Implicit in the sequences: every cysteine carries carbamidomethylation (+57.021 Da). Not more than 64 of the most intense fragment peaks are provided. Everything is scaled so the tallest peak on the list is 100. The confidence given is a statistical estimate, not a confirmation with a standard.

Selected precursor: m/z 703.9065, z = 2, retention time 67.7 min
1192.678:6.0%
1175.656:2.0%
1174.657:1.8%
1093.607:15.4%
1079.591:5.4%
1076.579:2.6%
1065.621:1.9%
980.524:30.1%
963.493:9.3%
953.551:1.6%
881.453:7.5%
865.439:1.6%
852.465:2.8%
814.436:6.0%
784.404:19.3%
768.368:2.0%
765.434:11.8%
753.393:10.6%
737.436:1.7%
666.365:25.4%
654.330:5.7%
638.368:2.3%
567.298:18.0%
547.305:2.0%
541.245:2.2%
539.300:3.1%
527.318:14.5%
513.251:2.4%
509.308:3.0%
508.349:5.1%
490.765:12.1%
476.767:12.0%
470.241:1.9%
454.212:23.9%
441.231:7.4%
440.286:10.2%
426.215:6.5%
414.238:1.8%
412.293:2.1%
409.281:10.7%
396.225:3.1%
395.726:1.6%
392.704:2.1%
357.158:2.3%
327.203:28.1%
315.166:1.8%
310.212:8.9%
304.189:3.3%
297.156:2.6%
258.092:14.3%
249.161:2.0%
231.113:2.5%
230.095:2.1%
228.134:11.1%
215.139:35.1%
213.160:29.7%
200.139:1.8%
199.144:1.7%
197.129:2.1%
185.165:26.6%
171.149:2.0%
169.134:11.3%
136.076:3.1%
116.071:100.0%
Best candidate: VINLSPCPVLVVP
Conf.: 0.99
Next best: -
PTMs: only the fixed ones; Theoretical neutral mass: 1405.8003 Da; Backbone bonds with an ion: 10 of 12; From protein: Universal stress protein Sll1654 (sll1654, P72817); Protein's organism: Synechocystis sp.
Assigned peaks: y1 at 116.07 | int(VV-CO) at 171.15 | a2 at 185.17 | y2-H2O at 197.13 | int(VV) at 199.14 | int(IN-CO) at 200.14 | b2 at 213.16 | y2 at 215.14 | int(IN) at 228.13 | int(PC-CO) at 230.10 | int(PC) at 258.09 | int(NLS-H2O) at 297.16 | int(PVL) at 310.21 | int(NLS) at 315.17 | b3 at 327.20 | int(CPV) at 357.16 | y4-H2O at 409.28 | a4 at 412.29 | b4 at 440.29 | int(PCPV) at 454.21 | int(CPVL) at 470.24 | int(PVLVV) at 508.35 | b5-H2O at 509.31 | b5 at 527.32 | int(PCPVL) at 567.30 | int(PCPVLV) at 666.37 | b7 at 784.40 | b8 at 881.45 | b9-NH3 at 963.49 | b9 at 980.52 | b10-NH3 at 1076.58 | b10 at 1093.61 | b11-H2O at 1174.66 | b11-NH3 at 1175.66 | b11 at 1192.68

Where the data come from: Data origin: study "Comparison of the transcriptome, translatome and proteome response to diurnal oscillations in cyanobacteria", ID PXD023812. Derived from Synechocystis sp. PCC 6803 substr. GT-I. Sample details: strain: PCC 6803 substrain GT-I; material: cells; medium: BG-11; setting: turbidostat photobioreactor, artificial day-night light regime, 7% CO2. Proteolysis: trypsin. Spectra from Q Exactive HF, fragmentation method HCD.